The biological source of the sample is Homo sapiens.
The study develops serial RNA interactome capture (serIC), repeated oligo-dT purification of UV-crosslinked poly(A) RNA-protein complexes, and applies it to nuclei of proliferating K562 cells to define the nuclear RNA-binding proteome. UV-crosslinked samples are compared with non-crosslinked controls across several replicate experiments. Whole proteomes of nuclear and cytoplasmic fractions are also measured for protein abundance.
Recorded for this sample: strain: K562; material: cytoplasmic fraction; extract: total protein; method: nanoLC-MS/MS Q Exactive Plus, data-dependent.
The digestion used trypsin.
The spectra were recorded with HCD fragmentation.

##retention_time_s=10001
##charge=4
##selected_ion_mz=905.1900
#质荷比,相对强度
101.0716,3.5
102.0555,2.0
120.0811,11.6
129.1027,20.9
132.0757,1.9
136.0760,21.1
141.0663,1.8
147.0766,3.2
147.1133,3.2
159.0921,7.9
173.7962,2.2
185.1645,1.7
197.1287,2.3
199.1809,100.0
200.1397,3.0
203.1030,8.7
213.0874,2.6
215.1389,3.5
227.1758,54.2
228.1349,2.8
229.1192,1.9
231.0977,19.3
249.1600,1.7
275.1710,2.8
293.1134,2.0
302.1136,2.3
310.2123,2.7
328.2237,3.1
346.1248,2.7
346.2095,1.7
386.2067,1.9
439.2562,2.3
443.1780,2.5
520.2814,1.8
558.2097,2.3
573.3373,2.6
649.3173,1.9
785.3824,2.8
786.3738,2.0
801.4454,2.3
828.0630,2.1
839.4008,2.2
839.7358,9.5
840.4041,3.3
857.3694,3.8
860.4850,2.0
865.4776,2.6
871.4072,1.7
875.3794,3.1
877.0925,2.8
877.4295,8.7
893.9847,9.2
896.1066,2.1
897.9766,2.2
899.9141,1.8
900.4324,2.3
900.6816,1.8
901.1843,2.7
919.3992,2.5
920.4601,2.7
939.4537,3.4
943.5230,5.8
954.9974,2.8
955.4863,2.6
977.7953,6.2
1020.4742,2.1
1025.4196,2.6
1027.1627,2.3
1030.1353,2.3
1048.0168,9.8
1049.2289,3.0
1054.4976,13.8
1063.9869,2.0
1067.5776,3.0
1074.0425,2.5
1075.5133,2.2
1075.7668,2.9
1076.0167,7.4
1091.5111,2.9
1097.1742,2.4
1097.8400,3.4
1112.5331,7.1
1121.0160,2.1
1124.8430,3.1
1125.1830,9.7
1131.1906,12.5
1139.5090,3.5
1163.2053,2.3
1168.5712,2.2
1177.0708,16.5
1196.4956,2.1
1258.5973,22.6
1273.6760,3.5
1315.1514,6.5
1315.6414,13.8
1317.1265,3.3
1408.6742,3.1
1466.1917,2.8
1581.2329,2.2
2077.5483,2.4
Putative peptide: LLTETEDWLYEEGEDQAKQAYVDKLEELMK selected as M+1
ID confidence: 90%
Lower-ranked matches: none in contention
PTMs: none
Elemental formula: C160H246N36O57S
Monoisotopic mass: 3615.7178 Da
Bond coverage: 13 of 29
Stretches of unproven order: E4-T5, E6-W8, G13-E14, D15-L25, E27-M29
Fragment matches:
ion	m/z
a2+	199.1809
b2+	227.1758
y21++	1258.5973
Y immonium	136.0760
y1-H2O+	129.1027
int(TE)	231.0977
y20++	1177.0708
y18++	1048.0168
y21+++ isotope	839.7358
y22+++ isotope	877.4295
int(TE-CO)	203.1030
W immonium	159.0921
y19++	1112.5331
y22++	1315.1514
Q immonium	101.0716
int(LT)	215.1389
y1+	147.1133
b3+	328.2237
int(AK)	200.1397
y16++	954.9974
y22+++	877.0925
int(TED)	346.1248
b3-H2O+	310.2123
int(TE-H2O)	213.0874
y27+++	1097.1742
b4-H2O+	439.2562
int(DW)	302.1136
int(LT-H2O)	197.1287
precursor-H2O++++	900.4324
y21+++	839.4008
y29+++	1168.5712
y25+++	1020.4742
int(YE)	293.1134
E immonium	102.0555
y5+	649.3173
precursor-NH3++++	900.6816
y4+	520.2814